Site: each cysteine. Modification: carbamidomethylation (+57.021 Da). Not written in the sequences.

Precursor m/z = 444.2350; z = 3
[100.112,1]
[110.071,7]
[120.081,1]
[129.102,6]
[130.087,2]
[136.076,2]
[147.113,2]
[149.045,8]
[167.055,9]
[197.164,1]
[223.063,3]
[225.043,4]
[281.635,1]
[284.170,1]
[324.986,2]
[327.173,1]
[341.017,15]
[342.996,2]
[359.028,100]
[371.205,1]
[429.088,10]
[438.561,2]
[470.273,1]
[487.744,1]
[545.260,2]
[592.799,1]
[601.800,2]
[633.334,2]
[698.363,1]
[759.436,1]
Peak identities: y1 +K = 147.11, y2 +H = 284.17, y3 +S = 371.21, y4 +V = 470.27, y5 +Y = 633.33, y8 2+ +FGH = 487.74, y9 2+ +D = 545.26, y10 2+ +L = 601.80, b6 = 698.36, b10 2+ = 592.80, y1-H2O = 129.10, y1-NH3 = 130.09, precursor-NH3 3+ = 438.56, imm(H) = 110.07, imm(F) = 120.08, imm(Y) = 136.08
Best candidate: KLDFGHYVSHK, 99%
Modified residues: none | Share of listed intensity explained: 18% | Bond coverage: 8 of 10 | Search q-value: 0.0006 | Protein match: Sperm axonemal maintenance protein CFAP97D1 (CFAP97D1, B2RV13) | Position in protein: 26-36 | Organism: Homo sapiens | Residues the ladder does not order: F4-H6

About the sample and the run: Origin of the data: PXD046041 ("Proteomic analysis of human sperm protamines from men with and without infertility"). The sample material stems from Homo sapiens. Recorded for this sample: material: sperm; extract: acid-extracted protamines, gel bands of protamine 1 and 2. Protease for the digest: trypsin. Instrument | Orbitrap Fusion Lumos.